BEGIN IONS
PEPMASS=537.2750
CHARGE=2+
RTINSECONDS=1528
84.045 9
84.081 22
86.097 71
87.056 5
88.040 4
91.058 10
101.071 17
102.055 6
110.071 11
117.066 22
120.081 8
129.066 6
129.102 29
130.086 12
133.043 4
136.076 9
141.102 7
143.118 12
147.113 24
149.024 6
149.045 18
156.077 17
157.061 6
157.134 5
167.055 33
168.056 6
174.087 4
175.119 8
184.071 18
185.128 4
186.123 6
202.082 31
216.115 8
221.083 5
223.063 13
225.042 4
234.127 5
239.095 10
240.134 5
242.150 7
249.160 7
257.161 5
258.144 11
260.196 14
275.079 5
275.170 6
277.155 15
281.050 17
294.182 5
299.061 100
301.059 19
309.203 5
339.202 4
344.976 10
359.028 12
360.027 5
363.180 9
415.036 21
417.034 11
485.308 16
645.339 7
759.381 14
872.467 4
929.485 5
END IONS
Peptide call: (cam)-SGINC(cam)PIQK
Conf.: highly likely, 85%
Monoisotopic mass: 1072.5335 Da | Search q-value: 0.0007 | Observed mass: 1072.535 Da | Stretches of unproven order: P6-I7
Peak annotations: 84.045 is immonium Q-NH3, 84.081 is immonium K-NH3, 86.097 is immonium L/I, 87.056 is immonium N, 101.071 is immonium Q, 117.066 is a1, 129.102 is y1-H2O, 130.086 is y1-NH3, 133.043 is immonium C(cam), 147.113 is y1, 174.087 is a2, 184.071 is b2-H2O, 202.082 is b2, 257.161 is y2-H2O, 258.144 is y2-NH3, 275.170 is y2, 339.202 is int. PIQ, 485.308 is y4, 645.339 is y5, 759.381 is y6, 872.467 is y7, 929.485 is y8

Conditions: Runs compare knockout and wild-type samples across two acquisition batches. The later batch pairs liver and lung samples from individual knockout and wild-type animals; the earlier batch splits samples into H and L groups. Experimental condition: material: lung. Digested with trypsin. Tandem mass spectra were obtained by HCD.